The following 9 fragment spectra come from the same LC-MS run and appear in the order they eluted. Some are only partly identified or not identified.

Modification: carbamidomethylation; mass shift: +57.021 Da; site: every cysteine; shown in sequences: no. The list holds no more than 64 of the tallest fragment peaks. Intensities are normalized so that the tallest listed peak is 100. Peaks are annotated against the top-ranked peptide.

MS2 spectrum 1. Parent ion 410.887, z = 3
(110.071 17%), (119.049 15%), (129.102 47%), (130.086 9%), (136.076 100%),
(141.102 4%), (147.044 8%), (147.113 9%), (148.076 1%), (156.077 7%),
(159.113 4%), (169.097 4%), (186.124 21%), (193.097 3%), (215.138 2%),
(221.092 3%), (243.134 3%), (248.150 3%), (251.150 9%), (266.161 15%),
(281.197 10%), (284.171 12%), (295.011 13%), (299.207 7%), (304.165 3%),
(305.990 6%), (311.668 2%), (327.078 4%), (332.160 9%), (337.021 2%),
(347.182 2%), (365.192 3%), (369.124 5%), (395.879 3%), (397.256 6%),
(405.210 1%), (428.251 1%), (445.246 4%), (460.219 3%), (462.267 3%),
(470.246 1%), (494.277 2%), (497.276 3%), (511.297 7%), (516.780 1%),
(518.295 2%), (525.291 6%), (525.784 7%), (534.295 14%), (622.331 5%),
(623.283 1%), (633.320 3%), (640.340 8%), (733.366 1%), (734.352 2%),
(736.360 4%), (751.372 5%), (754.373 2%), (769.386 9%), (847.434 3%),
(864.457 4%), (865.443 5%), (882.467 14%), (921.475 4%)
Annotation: {"Imm-H": 110.071, "y1-H2O": 129.102, "y1-NH3": 130.086, "Imm-Y": 136.076, "y1": 147.113, "internal-GK": 186.124, "a2": 193.097, "internal-LE-CO": 215.138, "b2": 221.092, "internal-LE": 243.134, "internal-LH": 251.150, "y2-H2O": 266.161, "y2": 284.171, "internal-GKL": 299.207, "y5-H2O^2": 311.668, "b3-NH3": 332.160, "internal-NLH": 365.192, "y3": 397.256, "parent-NH3^3": 405.210, "internal-GKLE": 428.251, "b4-NH3": 445.246, "b4": 462.267, "y8-NH3^2": 497.276, "y4": 511.297, "y9-H2O^2": 525.291, "y9-NH3^2": 525.784, "y9^2": 534.295, "y5-H2O": 622.331, "y5": 640.340, "y6-H2O": 751.372, "y6": 769.386, "y7-H2O": 864.457, "y7-NH3": 865.443, "y7": 882.467}
Ranked matches:
* YGKLEENLHK (0.99)
Calculated monoisotopic mass: 1229.6404 Da

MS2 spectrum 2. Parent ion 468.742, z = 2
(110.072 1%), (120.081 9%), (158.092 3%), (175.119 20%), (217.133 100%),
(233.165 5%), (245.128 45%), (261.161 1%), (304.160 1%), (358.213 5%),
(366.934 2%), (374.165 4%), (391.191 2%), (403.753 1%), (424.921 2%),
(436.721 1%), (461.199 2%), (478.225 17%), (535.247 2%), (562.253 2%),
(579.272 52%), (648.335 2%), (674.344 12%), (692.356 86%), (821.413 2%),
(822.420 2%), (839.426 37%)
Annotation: {"Imm-F": 120.081, "y1-NH3": 158.092, "y1": 175.119, "a2": 217.133, "internal-FL-CO": 233.165, "b2": 245.128, "internal-FL": 261.161, "y2": 304.160, "b3": 358.213, "y3-NH3": 374.165, "y3": 391.191, "y4-NH3": 461.199, "y4": 478.225, "y5": 579.272, "y6-H2O": 674.344, "y6": 692.356, "y7-H2O": 821.413, "y7": 839.426}
Ranked matches:
* PFLTSSER (0.99)
Calculated monoisotopic mass: 935.4712 Da

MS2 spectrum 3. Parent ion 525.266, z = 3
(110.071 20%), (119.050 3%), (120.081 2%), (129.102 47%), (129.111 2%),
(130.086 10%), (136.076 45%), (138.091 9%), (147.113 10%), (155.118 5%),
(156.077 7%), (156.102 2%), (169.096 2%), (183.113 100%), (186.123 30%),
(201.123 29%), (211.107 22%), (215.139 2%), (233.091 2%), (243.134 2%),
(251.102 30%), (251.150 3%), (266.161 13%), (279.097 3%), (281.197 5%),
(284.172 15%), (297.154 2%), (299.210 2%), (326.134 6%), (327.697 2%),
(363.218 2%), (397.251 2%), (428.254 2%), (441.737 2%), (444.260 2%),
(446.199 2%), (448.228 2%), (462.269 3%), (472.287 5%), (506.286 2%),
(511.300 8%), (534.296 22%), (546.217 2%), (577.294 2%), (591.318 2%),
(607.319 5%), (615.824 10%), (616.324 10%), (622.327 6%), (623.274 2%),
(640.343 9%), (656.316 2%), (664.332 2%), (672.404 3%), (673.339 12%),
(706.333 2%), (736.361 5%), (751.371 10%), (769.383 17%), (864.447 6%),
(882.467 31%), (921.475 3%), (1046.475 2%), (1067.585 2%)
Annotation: {"Imm-H": 110.071, "y1-H2O": 129.102, "y1-NH3": 130.086, "Imm-Y": 136.076, "y1": 147.113, "internal-GK": 186.123, "a2": 201.123, "b2-H2O": 211.107, "internal-LE-CO": 215.139, "internal-LE": 243.134, "internal-DY-CO": 251.102, "internal-LH": 251.150, "y2-H2O": 266.161, "internal-DY": 279.097, "y2": 284.172, "internal-GKL": 299.210, "b3-H2O": 326.134, "y3": 397.251, "y7^2": 441.737, "internal-YGKL": 462.269, "y4": 511.300, "y9^2": 534.296, "b5-H2O": 546.217, "y10-NH3^2": 607.319, "y10^2": 615.824, "y10^2 iso1": 616.324, "y5-H2O": 622.327, "y5": 640.343, "y11-H2O^2": 664.332, "y11^2": 673.339, "y6-H2O": 751.371, "y6": 769.383, "y7": 882.467, "b9-NH3": 1046.475, "y9": 1067.585}
Ranked matches:
* EVDYGKLEENLHK (0.99)
Calculated monoisotopic mass: 1572.7784 Da

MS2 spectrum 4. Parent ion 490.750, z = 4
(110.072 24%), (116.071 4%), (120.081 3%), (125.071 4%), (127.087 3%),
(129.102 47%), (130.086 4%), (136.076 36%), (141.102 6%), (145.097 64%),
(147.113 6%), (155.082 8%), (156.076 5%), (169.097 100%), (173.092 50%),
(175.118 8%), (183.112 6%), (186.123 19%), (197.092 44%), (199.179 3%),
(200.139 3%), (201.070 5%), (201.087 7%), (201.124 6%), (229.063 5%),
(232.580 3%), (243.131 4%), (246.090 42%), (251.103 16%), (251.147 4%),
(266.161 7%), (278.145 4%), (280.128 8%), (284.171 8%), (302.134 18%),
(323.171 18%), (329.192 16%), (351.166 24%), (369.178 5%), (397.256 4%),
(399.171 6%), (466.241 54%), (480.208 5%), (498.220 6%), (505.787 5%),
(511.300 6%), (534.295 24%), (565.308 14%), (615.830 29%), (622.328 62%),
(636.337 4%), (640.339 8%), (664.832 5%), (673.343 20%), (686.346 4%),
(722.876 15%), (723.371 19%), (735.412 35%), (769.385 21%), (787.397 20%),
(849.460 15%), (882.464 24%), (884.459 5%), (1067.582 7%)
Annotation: {"Imm-H": 110.072, "a1": 116.071, "y1-H2O": 129.102, "y1-NH3": 130.086, "Imm-Y": 136.076, "y1": 147.113, "b2-H2O": 197.092, "y2-H2O": 266.161, "y2": 284.171, "internal-TAE": 302.134, "b4-H2O": 369.178, "y3": 397.256, "b5-H2O": 498.220, "y8^2": 505.787, "y4": 511.300, "y9^2": 534.295, "y10^2": 615.830, "y5-H2O": 622.328, "y5": 640.339, "y11-NH3^2": 664.832, "y11^2": 673.343, "y12^2": 722.876, "y12^2 iso1": 723.371, "y6": 769.385, "y13^2": 787.397, "y7": 882.464, "y9": 1067.582}
Ranked matches:
* (ac)-TATAEVDYGKLEENLHK (0.90)
Calculated monoisotopic mass: 1958.9585 Da

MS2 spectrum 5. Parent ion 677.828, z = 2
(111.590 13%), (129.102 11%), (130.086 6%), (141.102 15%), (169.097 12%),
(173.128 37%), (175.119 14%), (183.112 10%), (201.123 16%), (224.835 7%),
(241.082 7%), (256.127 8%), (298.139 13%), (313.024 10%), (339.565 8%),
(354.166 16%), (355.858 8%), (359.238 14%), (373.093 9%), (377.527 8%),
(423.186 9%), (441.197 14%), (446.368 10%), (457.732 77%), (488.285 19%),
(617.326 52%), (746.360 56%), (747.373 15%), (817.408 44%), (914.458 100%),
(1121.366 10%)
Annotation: {"internal-PA-CO": 141.102, "internal-PA": 169.097, "internal-LS-CO": 173.128, "y1": 175.119, "internal-LS-H2O": 183.112, "internal-LS": 201.123, "b2": 241.082, "internal-SPA": 256.127, "internal-PAE": 298.139, "b3": 354.166, "y3": 359.238, "b4-H2O": 423.186, "b4": 441.197, "y8^2": 457.732, "y4": 488.285, "y5": 617.326, "y6": 746.360, "y7": 817.408, "y8": 914.458}
Ranked matches:
* (pyro)-QELSPAEEEALR (0.99)
Calculated monoisotopic mass: 1353.6412 Da

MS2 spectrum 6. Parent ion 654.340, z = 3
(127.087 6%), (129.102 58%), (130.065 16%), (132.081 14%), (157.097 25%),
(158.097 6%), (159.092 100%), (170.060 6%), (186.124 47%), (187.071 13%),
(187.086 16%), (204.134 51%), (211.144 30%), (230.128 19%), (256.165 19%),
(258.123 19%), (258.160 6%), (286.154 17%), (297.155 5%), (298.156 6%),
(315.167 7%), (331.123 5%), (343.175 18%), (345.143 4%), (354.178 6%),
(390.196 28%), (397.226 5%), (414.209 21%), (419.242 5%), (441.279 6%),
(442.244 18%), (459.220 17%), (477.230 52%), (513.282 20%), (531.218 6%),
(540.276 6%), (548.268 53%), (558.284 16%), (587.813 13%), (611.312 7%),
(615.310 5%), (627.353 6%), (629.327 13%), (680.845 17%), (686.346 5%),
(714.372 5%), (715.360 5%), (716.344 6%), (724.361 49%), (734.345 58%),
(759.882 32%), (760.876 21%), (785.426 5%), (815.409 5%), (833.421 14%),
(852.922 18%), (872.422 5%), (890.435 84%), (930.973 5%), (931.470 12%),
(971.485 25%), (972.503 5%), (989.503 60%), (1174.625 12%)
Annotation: {"y1-H2O": 129.102, "internal-VG": 157.097, "Imm-W": 159.092, "y2-H2O": 186.124, "internal-GE": 187.071, "y4-NH3^2": 187.086, "y2": 204.134, "internal-WA-CO": 230.128, "internal-VGV": 256.165, "internal-WA": 258.123, "internal-VW-CO": 258.160, "internal-VW": 286.154, "y3-H2O": 315.167, "internal-SGEG": 331.123, "internal-GVW": 343.175, "y4": 390.196, "internal-VGVW": 442.244, "y5-H2O": 459.220, "y5": 477.230, "y6": 548.268, "y7-H2O": 716.344, "y7": 734.345, "y8-H2O": 815.409, "y8": 833.421, "y9-H2O": 872.422, "y9": 890.435, "y10-H2O": 971.485, "y10": 989.503}
Ranked matches:
* GLSRSLSRN(deam)VGVWASGEGK (0.70)
* GLSRSLSRNVGVWASGEGK selected as M+1 (0.05)
* GLSRSLSR(cit)NVGVWASGEGK (0.05)
* GLSR(cit)SLSRNVGVWASGEGK (0.05)

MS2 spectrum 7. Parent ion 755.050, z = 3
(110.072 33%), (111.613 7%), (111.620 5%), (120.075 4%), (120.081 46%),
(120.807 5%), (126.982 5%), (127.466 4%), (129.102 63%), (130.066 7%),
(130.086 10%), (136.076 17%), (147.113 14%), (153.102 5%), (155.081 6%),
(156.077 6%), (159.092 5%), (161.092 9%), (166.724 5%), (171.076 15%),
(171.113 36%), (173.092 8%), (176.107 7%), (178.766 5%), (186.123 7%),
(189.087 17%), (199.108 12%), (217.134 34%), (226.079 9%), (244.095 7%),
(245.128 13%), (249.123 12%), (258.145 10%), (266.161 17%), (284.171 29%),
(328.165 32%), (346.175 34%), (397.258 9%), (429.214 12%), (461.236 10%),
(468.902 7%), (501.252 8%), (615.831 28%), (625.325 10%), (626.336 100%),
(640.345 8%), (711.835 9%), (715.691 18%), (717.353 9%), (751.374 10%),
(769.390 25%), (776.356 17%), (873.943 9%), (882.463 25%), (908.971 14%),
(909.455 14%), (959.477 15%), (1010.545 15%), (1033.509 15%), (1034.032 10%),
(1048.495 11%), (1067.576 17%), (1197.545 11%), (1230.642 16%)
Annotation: {"Imm-H": 110.072, "Imm-F": 120.081, "y1-H2O": 129.102, "y1-NH3": 130.086, "Imm-Y": 136.076, "y1": 147.113, "internal-TA-H2O": 155.081, "a2": 171.113, "internal-TA": 173.092, "internal-GK": 186.123, "b2": 199.108, "internal-PF-CO": 217.134, "internal-PF": 245.128, "internal-FT": 249.123, "y2-H2O": 266.161, "y2": 284.171, "b3-H2O": 328.165, "b3": 346.175, "y3": 397.258, "b4-H2O": 429.214, "y10^2": 615.831, "y5": 640.345, "y6-H2O": 751.374, "y6": 769.390, "y7": 882.463, "y16^2": 908.971, "y17^2": 959.477, "y8": 1010.545, "y9": 1067.576, "y10": 1230.642}
Ranked matches:
* TPFTATAEVDYGKLEENLHK (0.90)
Calculated monoisotopic mass: 2262.1168 Da

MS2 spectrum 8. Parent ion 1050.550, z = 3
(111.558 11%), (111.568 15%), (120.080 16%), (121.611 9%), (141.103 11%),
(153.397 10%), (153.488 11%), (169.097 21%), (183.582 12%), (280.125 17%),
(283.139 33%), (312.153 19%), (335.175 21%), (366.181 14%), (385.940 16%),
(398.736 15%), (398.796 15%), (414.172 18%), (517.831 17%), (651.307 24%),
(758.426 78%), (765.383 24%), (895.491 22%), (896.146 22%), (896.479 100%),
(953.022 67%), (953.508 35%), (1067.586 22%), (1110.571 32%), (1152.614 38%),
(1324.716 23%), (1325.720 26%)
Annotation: {"y3": 335.175, "y7": 758.426, "y8": 895.491, "y18^2": 953.022, "y10": 1110.571, "y12": 1324.716, "y12 iso1": 1325.720}
Ranked matches:
* LYSVPAN(deam)TGLDLPVDAVVTLSQHPNIVGMK (0.50)
* LYSVPANTGLDLPVDAVVTLSQHPNIVGMK selected as M+1 (0.05)

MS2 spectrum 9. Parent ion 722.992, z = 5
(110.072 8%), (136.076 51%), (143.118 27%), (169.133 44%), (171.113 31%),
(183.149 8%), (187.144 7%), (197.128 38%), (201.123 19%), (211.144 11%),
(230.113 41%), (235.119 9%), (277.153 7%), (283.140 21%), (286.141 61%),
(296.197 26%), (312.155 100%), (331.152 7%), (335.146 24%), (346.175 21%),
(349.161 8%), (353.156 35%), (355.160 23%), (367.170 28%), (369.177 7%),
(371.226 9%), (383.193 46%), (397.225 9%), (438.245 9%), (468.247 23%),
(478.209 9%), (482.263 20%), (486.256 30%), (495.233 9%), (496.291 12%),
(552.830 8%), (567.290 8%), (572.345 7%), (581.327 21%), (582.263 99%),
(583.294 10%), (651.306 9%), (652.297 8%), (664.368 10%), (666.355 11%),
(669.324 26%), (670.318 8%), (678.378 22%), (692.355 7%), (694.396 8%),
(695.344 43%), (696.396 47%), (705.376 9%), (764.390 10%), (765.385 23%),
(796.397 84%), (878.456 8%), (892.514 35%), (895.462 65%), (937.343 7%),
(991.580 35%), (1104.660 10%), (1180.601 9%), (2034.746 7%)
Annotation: {"Imm-H": 110.072, "Imm-Y": 136.076, "a2": 143.118, "internal-PV-CO": 169.133, "b2": 171.113, "internal-PI-CO": 183.149, "internal-PV": 197.128, "internal-LS": 201.123, "internal-PI": 211.144, "y2": 230.113, "internal-HP": 235.119, "internal-LY": 277.153, "internal-PAN": 283.140, "b3": 286.141, "internal-PVV": 296.197, "internal-PVD": 312.155, "internal-SQH-H2O": 335.146, "y3-H2O": 349.161, "internal-SQH": 353.156, "y3": 367.170, "internal-AVVT": 371.226, "internal-PVDA": 383.193, "b5-H2O": 468.247, "y4-NH3": 478.209, "internal-PVDAV": 482.263, "b5": 486.256, "y4": 495.233, "internal-PVVLY": 572.345, "internal-PVDAVV": 581.327, "y5": 582.263, "b7-H2O": 678.378, "y6": 695.344, "b7": 696.396, "y7": 796.397, "b9": 892.514, "y8": 895.462, "b10": 991.580, "b11": 1104.660, "y11": 1180.601}
Ranked matches:
* VADLSPIPVVLYSVPANTGLDLPVDAVVTLSQHPN (0.90)
Calculated monoisotopic mass: 3609.9294 Da

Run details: In terms of species, the sample is from Homo sapiens. How were the ions fragmented? By HCD.